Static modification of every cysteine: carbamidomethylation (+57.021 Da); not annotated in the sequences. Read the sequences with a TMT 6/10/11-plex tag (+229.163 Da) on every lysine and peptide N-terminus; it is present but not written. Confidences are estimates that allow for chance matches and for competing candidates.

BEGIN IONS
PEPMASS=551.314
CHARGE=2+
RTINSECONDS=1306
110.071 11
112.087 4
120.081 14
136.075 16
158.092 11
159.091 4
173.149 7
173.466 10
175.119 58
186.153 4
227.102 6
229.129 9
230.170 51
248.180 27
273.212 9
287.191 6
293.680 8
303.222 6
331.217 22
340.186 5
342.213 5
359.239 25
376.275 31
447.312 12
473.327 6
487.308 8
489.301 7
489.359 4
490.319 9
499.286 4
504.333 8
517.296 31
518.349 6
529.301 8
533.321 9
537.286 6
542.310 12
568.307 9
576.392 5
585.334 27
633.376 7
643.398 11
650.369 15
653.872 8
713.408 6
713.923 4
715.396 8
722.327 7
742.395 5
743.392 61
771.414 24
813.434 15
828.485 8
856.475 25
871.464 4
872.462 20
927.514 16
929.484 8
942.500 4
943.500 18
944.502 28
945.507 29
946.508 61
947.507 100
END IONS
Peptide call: TWPELAR (prob. 0.98)
Elemental formula: C48[13C]4H81N12[15N]O13
Share of listed intensity explained: 43%
Backbone bonds with an ion: 5 of 6
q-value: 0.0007
From protein: D-amino-acid oxidase-like protein (CTHT_0037050, G0S7P3)
Organism: Chaetomium thermophilum
Neutral mass: 1100.613 Da
Order not fixed by the main ion series: P3-E4
Assignments: b4 743.392, y1 175.119, whole tag 230.170, b2 517.296, y5 585.334, y3 359.239, b5 856.475, y6 771.414, b1 331.217, b6 927.514, p-18^2 542.310, y1-17 158.092, y5-17 568.307, y2-17 229.129, a4 715.396, a5 828.485, a2 489.301, a1 303.222, internal PEL 340.186, y3-17 342.213, immonium R-17 112.087, b2-18 499.286, immonium W 159.091

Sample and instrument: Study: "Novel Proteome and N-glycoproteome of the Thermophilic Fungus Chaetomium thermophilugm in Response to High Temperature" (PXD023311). The sample was sourced from Thermochaetoides thermophila. Conditions of this sample: strain: CGMCC 3.17990; material: mycelium; medium: CCM medium; time: 3 days growth; temperature: 30, 50 and 55 °C mixed in one TMT set; fraction: 10. Protein cleavage by trypsin. Spectra were recorded on Q Exactive Plus using HCD fragmentation.